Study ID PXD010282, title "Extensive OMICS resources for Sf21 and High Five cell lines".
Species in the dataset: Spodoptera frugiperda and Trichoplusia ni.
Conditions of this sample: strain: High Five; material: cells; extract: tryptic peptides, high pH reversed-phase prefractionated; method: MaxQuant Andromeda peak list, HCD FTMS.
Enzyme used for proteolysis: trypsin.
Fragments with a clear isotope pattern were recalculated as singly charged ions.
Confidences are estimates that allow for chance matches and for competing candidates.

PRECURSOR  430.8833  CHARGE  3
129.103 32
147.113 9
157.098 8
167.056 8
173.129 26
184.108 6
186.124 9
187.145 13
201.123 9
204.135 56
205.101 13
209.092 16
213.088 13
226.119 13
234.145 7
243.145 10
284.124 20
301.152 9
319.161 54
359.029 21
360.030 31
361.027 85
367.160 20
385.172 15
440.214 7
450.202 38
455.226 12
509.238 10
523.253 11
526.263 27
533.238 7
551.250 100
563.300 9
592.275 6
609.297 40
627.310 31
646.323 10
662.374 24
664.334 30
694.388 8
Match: NKPDATLTMDGK, probability 99%
PTMs: none
Chemical formula: C53H91N15O20S
Monoisotopic mass: 1289.6286 Da
Matched intensity: 62%
Bond coverage: 9 of 11
Protein: Hydroxysteroid dehydrogenase-like protein 2 (LOC113494723, A0A7E5VKX6)
Location: 380-391
Annotation:
129.103 → y1-H2O
147.113 → y1
186.124 → y2-H2O
204.135 → y2
213.088 → int PD
226.119 → b2-NH3
243.145 → b2
284.124 → int PDA
301.152 → y3-H2O
319.161 → y3
385.172 → int PDAT
450.202 → y4
455.226 → b4
509.238 → b5-NH3
526.263 → b5
533.238 → y5-H2O
551.250 → y5
609.297 → b6-H2O
627.310 → b6
646.323 → y6-H2O
664.334 → y6